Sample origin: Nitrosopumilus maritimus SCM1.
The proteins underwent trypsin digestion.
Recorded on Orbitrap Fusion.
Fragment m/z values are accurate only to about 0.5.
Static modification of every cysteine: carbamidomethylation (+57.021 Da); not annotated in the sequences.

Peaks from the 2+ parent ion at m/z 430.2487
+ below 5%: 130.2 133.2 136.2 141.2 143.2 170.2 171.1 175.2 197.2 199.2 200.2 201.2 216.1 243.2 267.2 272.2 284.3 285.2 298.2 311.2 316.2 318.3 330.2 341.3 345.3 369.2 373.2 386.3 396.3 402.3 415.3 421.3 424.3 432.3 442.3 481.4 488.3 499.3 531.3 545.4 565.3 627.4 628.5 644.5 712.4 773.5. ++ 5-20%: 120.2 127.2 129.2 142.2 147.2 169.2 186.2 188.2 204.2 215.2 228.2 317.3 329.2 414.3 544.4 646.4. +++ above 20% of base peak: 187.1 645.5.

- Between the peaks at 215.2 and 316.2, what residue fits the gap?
  The spacing comes out at 101.0. That corresponds to threonine (T), residue mass 101.0.

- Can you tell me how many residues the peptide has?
  Peptide length = 8 residues.

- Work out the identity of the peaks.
  129.2 y1-H2O; 147.2 y1; 186.2 y2-H2O; 187.1 a2; 204.2 y2; 215.2 b2; 298.2 b3-H2O; 316.2 b3; 317.3 y3; 414.3 y4-NH3; 415.3 y4-NH3 13C; 421.3 p-H2O 2+; 544.4 y5; 545.4 y5 13C; 627.4 y6-H2O; 645.5 y6; 646.4 y6 13C

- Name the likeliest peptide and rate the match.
  DVTLNLGK
Assignment confidence: confident, 99%